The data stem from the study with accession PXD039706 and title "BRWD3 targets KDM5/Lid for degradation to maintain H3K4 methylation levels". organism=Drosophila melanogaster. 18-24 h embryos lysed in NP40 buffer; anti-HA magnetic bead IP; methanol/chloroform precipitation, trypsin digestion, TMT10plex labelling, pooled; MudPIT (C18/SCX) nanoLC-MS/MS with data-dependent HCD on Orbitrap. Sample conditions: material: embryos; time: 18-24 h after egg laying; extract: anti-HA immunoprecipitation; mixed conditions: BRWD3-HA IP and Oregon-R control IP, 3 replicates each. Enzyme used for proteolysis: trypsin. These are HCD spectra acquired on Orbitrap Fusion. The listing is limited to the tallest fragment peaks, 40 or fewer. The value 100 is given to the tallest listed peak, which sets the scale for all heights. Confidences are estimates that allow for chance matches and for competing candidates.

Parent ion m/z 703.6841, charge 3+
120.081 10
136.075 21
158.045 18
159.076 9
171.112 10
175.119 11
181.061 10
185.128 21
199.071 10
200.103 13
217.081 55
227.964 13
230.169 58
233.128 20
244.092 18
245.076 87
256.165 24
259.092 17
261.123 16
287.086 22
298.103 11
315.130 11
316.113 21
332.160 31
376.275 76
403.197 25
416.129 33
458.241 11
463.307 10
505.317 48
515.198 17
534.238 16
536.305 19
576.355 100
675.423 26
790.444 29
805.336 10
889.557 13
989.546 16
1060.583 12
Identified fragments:
- 136.075: Y immonium
- 159.076: int. AS
- 171.112: int. VA
- 185.128: int. LA
- 200.103: int. AQ
- 217.081: a(2)
- 230.169: intact tag
- 233.128: int. PY-CO
- 244.092: int. QD
- 245.076: b(2)
- 256.165: int. LAA
- 261.123: int. PY
- 298.103: b(3)-H2O
- 315.130: int. AQD
- 316.113: b(3)
- 332.160: int. PYA
- 376.275: y(1)
- 403.197: int. PYAA
- 505.317: y(2)
- 534.238: int. PYAAM
- 576.355: y(3)
- 675.423: y(4)
- 790.444: y(5)
- 805.336: b(8)
- 989.546: y(7)
- 1060.583: y(8)
Top candidate: DEASPYAAMLAAQDVAEK(tmt), probability 99%
Modifications: a TMT 6/10/11-plex tag on K18
Monoisotopic mass: 2108.0299 Da
Error: +0.3 ppm
Bond coverage: 10 of 17
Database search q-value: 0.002
From protein: Small ribosomal subunit protein uS11A (RpS14a, C0HKA0)
Taxon: Drosophila melanogaster